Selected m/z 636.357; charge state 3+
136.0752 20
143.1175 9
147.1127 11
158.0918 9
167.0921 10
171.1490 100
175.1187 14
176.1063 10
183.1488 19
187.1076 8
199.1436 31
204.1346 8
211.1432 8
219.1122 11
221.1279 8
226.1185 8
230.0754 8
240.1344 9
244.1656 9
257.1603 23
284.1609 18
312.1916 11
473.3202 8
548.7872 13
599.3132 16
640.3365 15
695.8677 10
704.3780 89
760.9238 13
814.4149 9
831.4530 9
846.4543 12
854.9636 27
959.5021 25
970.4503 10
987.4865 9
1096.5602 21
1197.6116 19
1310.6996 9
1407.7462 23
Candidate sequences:
1. VVSTLPITHQD[Carbamidomethyl]WLRGK	moderate
Identified fragments: 147.1127 y1 | 204.1346 y2 | 473.3202 y4 | 831.4530 y6 | 959.5021 y7 | 1096.5602 y8 | 548.7872 y8 2+ | 1197.6116 y9 | 599.3132 y9 2+ | 1310.6996 y10 | 1407.7462 y11 | 704.3780 y11 2+ | 760.9238 y12 2+ | 854.9636 y14 2+ | 199.1436 b2 | 187.1076 y2-NH3 | 814.4149 y6-NH3 | 695.8677 y11-NH3 2+ | 846.4543 y14-NH3 2+ | 171.1490 a2 | 183.1488 int. LP-CO | 211.1432 int. LP | 312.1916 int. TLP

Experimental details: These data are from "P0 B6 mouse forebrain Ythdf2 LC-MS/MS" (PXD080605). In terms of species, the sample is from Mus musculus. Peptides were generated by digestion with trypsin. Mass spectrometer: Q Exactive Plus. Fragmentation method: HCD.